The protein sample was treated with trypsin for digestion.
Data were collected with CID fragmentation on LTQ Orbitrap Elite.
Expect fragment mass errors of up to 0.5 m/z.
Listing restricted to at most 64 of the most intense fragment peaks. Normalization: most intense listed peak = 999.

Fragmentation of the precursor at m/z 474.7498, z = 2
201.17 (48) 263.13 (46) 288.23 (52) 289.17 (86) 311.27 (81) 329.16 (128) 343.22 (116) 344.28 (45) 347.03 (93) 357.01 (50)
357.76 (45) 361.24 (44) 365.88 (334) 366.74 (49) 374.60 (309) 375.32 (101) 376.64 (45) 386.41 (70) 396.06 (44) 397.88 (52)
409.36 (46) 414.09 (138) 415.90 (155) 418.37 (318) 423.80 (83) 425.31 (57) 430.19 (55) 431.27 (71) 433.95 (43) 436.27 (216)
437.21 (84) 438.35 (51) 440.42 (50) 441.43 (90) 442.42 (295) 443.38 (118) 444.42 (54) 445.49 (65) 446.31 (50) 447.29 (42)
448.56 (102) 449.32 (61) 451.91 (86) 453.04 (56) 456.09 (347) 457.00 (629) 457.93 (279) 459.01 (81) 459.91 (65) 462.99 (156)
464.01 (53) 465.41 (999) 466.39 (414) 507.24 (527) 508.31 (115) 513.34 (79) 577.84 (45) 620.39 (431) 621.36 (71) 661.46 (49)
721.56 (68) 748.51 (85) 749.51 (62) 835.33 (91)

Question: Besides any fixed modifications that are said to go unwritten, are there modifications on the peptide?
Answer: Yes, the peptide bears oxidation on M6.

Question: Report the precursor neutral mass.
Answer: Applying (m/z − 1.00728) × 2 yields 947.485 Da.

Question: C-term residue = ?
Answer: Residue: arginine (R).

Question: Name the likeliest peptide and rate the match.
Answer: ISQIAM[Oxidation]NR - 99%

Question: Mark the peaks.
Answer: b(2) at 201.17, y(2) at 289.17, b(3)-H2O at 311.27, b(3) at 329.16, y(6)++ at 374.60, y(7)++ at 418.37, b(4)-NH3 at 425.31, y(3) at 436.27, y(3) iso1 at 437.21, b(4) at 442.42, b(4) iso1 at 443.38, precursor-H2O++ at 465.41, y(4) at 507.24, y(4) iso1 at 508.31, b(5) at 513.34, y(5) at 620.39, y(5) iso1 at 621.36, y(6) at 748.51, y(7) at 835.33

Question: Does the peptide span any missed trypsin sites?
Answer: No.

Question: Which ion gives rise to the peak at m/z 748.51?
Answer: m/z 748.51 corresponds to y(6), i.e. the last 6 residues (QIAMNR), charge 1+.